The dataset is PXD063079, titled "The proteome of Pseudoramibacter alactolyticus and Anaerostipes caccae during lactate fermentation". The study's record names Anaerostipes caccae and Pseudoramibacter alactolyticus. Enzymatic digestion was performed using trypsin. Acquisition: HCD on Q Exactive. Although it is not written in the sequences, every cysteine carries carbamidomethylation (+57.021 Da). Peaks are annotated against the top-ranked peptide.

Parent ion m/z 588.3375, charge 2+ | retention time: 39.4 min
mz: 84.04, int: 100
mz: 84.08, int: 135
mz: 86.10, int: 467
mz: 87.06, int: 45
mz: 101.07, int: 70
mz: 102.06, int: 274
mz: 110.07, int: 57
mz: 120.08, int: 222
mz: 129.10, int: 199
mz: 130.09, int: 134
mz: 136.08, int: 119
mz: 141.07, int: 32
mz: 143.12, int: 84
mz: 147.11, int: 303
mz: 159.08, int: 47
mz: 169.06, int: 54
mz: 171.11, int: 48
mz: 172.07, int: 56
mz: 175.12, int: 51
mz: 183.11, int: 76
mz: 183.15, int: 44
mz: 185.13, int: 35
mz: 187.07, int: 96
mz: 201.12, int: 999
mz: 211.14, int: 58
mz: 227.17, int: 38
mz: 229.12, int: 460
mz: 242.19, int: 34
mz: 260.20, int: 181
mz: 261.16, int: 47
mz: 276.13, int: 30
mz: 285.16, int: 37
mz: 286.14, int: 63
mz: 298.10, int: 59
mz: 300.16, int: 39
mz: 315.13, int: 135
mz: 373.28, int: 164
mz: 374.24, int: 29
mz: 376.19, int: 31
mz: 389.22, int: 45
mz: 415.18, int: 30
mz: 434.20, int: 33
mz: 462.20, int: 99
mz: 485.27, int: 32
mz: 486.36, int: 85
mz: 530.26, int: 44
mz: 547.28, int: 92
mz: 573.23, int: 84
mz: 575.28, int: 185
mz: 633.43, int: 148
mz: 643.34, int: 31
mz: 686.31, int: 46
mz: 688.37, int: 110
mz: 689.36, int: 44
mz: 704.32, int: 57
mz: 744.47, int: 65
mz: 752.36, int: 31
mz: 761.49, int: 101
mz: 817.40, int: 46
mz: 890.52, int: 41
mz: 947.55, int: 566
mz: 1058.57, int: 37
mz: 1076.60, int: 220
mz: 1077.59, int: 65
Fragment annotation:
y1 +K: 147.11
y2 +I: 260.20
y3 +I: 373.28
y4 +L: 486.36
y5 +F: 633.43
y6 +Q: 761.49
y8 +GE: 947.55
y9 +E: 1076.60
b2 +VE: 229.12
b3 +G: 286.14
b4 +E: 415.18
y1-H2O: 129.10
y1-NH3: 130.09
y2-H2O: 242.19
y6-NH3: 744.47
a2: 201.12
int. EG-CO: 159.08
int. EG-H2O: 169.06
int. EG: 187.07
int. LI: 227.17
int. FL: 261.16
int. QF: 276.13
int. GEQ: 315.13
int. FLI: 374.24
int. QFL: 389.22
int. GEQF: 462.20
E-H2O immonium: 84.04
K-NH3 immonium: 84.08
L/I immonium: 86.10
Q immonium: 101.07
E immonium: 102.06
F immonium: 120.08
Leading candidate: VEGEQFLIIK
Est. probability: 99%
Mods: none | Precursor mass error: +0.6 ppm | Explained intensity: 75% | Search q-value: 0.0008 | Source protein: Co-chaperonin GroES (groS, E6MF27) | Protein positions: 76-85 | Order taken from the database: none